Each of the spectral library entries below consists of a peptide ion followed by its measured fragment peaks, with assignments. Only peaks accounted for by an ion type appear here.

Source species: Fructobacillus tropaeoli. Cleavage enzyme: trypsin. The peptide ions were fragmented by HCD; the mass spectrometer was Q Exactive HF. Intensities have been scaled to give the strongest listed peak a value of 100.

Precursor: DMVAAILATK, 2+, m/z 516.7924
72.081	63	imm(V)
74.061	4	imm(T)
84.081	5	imm(K-17)
86.097	39	imm(L/I)
88.040	5	a1
104.053	7	imm(M)
129.102	10	y1-18
130.087	4	y1-17
143.118	8	internal VA-28
147.113	10	y1
157.133	5	internal AI-28
171.112	9	internal VA
185.128	6	internal AI
219.080	100	a2
229.064	5	b2-18
230.150	2	y2-18
242.150	6	internal VAA
247.074	67	b2
248.160	13	y2
256.165	14	internal AAI
298.212	5	internal AIL
319.198	18	y3
346.142	11	b3
355.232	5	internal VAAI
369.249	8	internal AAIL
414.272	2	y4-18
417.181	3	b4
432.281	15	y4
545.365	8	y5
616.403	15	y6
669.428	2	y7-18
687.439	25	y7
786.503	6	y8
Assignment confidence: 99%

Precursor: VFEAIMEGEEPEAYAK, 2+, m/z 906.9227
70.066	5	imm(P)
72.081	39	imm(V)
84.045	4	imm(E-18)
84.081	7	imm(K-17)
86.097	19	imm(L/I)
102.055	5	imm(E)
104.053	5	imm(M)
120.081	49	imm(F)
129.102	10	y1-18
130.086	10	y1-17
136.076	3	imm(Y)
147.113	17	y1
157.134	5	internal AI-28
173.091	3	internal EA-28
185.128	9	internal AI
187.071	3	internal EG
201.087	22	internal EA
217.135	3	internal IM-28
218.149	24	y2
219.149	80	a2
227.102	7	internal EP
245.131	4	internal IM
247.144	100	b2
249.123	6	internal FE-28
261.089	8	internal ME
277.118	30	internal FE
296.162	7	internal EAI-18
298.139	11	internal PEA
314.170	23	internal EAI
348.154	56	internal FEA
376.187	59	b3
381.214	20	y3
419.230	8	a4
447.154	4	internal MEGE
447.223	69	b4
452.251	17	y4
532.315	7	a5
560.308	9	b5
678.345	33	y6
807.391	3	y7
Assignment confidence: 99%

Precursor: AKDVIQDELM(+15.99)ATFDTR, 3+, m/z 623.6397
72.081	13	imm(V)
74.061	4	imm(T)
84.045	4	imm(E-18)
84.082	6	imm(K-17)
86.097	100	imm(L/I)
88.040	2	imm(D)
101.071	4	imm(Q)
102.056	5	imm(E)
104.053	1	imm(M)
120.081	7	imm(F)
173.091	3	internal AT
175.119	3	y1
200.140	3	b2
215.139	3	internal EL-28
242.149	2	internal IQ
243.134	4	internal EL
244.093	3	internal QD
245.075	2	internal DE
276.166	18	y2
391.195	2	y3
414.236	2	b4
527.320	2	b5
538.259	3	y4
639.307	2	y5
710.345	5	y6
Assignment confidence: 99%